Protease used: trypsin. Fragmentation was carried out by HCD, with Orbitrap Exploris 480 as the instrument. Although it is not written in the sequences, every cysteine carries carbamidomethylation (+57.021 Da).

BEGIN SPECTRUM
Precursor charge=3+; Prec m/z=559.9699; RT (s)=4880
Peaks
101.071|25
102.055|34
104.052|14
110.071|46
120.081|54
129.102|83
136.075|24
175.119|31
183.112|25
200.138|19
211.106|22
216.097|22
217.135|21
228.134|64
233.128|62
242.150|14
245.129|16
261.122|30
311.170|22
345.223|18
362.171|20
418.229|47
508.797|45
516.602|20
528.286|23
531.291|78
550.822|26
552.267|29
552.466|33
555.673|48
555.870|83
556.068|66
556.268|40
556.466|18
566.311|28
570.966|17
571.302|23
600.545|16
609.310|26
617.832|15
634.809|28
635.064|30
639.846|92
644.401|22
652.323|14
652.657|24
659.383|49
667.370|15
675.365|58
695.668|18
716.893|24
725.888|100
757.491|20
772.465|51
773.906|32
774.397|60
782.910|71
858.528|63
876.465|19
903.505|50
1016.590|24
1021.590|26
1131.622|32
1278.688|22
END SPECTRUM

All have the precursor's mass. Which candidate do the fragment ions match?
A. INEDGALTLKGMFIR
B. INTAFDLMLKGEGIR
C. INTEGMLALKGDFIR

Answer B: INTAFDLMLKGEGIR.

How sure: 99%
Matched peaks: y1+ +R 175.119, y3+ +GI 345.223, y5+ +GE 531.291, y6+ +K 659.383, y7+ +L 772.465, y8+ +M 903.505, y9+ +L 1016.590, y9++ 508.797, y10+ +D 1131.622, y10++ 566.311, y11+ +F 1278.688, y11++ 639.846, y12++ +A 675.365, y13++ +T 725.888, y14++ +N 782.910, b2+ +IN 228.134, y14-H2O++ 773.906, y14-NH3++ 774.397, b2-NH3+ 211.106, b3-H2O+ 311.170, a2+ 200.138, internal NT 216.097, internal LM-CO 217.135, internal LM 245.129, imm(E) 102.055, imm(M) 104.052, imm(F) 120.081